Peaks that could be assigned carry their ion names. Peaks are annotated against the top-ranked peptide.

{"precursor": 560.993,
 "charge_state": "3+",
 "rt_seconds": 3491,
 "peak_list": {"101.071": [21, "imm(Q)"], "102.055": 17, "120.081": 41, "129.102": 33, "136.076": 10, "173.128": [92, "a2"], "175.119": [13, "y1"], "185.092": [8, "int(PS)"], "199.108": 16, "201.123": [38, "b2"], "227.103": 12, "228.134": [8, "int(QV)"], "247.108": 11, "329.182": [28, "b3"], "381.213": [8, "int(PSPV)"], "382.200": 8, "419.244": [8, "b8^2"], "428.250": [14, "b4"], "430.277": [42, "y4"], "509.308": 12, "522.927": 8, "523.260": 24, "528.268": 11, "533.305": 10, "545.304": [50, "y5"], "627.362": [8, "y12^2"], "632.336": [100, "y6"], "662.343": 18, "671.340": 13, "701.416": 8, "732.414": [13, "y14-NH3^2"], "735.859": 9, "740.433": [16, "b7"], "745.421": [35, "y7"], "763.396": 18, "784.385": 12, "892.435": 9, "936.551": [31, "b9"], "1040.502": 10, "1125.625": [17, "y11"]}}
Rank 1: SLQVKPSPVLSDGVVR (firm)
Matched intensity: 64%
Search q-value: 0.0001
Residues whose order the peaks leave open: S1-L2, P6-S7, G13-V15
Apparently also in the isolation window: LPETSLFETEETRK/3 at m/z 560.62, with 528.27 = b5 | 533.31 = y4 | 662.34 = y5 | 763.40 = y6 | 892.44 = y7

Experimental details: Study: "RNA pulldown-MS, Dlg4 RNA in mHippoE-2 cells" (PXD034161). The sample under study is from Mus musculus. Sample conditions: strain: mHippoE-2; material: hippocampal cell line lysate; extract: RNA pulldown, streptavidin-agarose, biotin elution. Proteolysis: trypsin. Recorded on Q Exactive HF.